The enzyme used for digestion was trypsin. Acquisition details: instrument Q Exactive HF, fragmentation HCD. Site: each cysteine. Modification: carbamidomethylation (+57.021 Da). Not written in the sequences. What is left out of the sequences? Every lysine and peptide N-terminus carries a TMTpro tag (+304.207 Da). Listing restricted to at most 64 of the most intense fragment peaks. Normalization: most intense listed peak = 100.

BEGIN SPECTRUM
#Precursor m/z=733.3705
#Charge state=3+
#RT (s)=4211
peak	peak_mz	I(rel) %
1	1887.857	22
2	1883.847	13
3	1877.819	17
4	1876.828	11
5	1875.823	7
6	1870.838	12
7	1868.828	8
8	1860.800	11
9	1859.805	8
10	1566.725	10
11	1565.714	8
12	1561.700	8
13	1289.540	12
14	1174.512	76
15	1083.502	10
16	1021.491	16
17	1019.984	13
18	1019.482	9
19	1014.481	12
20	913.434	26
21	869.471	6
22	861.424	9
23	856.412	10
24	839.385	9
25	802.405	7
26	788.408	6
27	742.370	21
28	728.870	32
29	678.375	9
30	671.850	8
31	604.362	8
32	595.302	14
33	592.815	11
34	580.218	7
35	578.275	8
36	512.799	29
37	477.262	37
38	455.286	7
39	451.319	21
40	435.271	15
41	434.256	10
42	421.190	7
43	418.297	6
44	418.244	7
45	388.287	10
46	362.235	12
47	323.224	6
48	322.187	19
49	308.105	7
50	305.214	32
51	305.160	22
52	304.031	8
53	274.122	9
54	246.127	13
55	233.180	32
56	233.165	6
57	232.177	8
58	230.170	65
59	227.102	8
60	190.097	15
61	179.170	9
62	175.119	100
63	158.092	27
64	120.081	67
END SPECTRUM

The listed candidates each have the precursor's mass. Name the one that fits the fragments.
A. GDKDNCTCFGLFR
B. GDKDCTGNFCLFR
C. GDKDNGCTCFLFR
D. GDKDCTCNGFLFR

Best fit: B
The counts of b and y ions that match are 10 for A, 19 for B, 12 for C and 13 for D.

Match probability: 0.99
Annotated peaks: 175.119 [y1], 322.187 [y2], 435.271 [y3], 595.302 [y4], 742.370 [y5], 856.412 [y6], 913.434 [y7], 1014.481 [y8], 1174.512 [y9], 1289.540 [y10], 861.424 [y11^2], 362.235 [b1], 477.262 [b2], 455.286 [b3^2], 512.799 [b4^2], 592.815 [b5^2], 671.850 [b7^2], 728.870 [b8^2], 802.405 [b9^2], 158.092 [y1-NH3], 305.160 [y2-NH3], 418.244 [y3-NH3], 578.275 [y4-NH3], 839.385 [y6-NH3], 246.127 [int(CL-CO)], 274.122 [int(CL)], 308.105 [int(FC)], 421.190 [int(FCL)], 120.081 [Imm-F], 305.214 [cleaved tag]